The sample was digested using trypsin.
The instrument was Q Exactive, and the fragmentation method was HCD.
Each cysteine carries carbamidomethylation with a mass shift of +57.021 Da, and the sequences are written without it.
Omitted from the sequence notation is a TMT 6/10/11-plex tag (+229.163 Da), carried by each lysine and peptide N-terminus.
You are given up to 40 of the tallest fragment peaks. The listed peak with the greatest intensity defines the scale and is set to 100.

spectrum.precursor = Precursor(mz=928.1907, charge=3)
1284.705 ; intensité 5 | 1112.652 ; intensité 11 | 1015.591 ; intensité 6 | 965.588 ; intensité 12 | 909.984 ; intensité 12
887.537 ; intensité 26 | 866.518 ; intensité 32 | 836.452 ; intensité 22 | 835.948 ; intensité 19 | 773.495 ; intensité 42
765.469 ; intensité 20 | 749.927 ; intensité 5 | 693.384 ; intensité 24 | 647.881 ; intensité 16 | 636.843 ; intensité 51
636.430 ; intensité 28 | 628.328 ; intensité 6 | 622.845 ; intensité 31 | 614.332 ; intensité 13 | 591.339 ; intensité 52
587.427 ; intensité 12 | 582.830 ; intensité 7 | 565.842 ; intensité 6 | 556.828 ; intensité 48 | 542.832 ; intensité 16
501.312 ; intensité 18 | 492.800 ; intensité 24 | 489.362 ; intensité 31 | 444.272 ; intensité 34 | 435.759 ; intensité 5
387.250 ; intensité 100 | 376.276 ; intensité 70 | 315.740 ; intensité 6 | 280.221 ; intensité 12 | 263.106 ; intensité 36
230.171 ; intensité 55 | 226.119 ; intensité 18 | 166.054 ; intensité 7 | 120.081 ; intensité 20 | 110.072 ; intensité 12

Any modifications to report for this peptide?
No, none.

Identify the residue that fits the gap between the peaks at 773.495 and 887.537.
The separation is 114.042, consistent with asparagine (N) at residue mass 114.043.

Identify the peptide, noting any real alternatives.
KADNPQCLLGDFVTEFLK - confident

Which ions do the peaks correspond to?
b(3)^2 (387.250); y(1) (376.276); cleaved tag (230.171); b(7)^2 (636.843); b(6)^2 (556.828); b(3) (773.495); b(4)^2 (444.272); y(5) (866.518); y(2) (489.362); y(3) (636.430); b(4) (887.537); b(8)^2 (693.384); b(5)^2 (492.800); b(11)^2 isotope (836.452); y(4) (765.469); imm F (120.081); b(11)^2 (835.948); internal-PQ (226.119); y(6) (965.588); b(1) (587.427); b(6) (1112.652); b(7)-NH3^2 (628.328); b(4)-NH3^2 (435.759); b(9)^2 (749.927); y(9) (1284.705)

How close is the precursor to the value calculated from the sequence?
The computed m/z is 928.1854; the error is therefore +5.7 ppm.

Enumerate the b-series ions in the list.
b1, b3, b4, b5, b6, b7, b8, b9 and b11.

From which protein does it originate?
Rab3 GTPase-activating protein catalytic subunit (Rab3gap1, Q80UJ7), residues 316 to 333.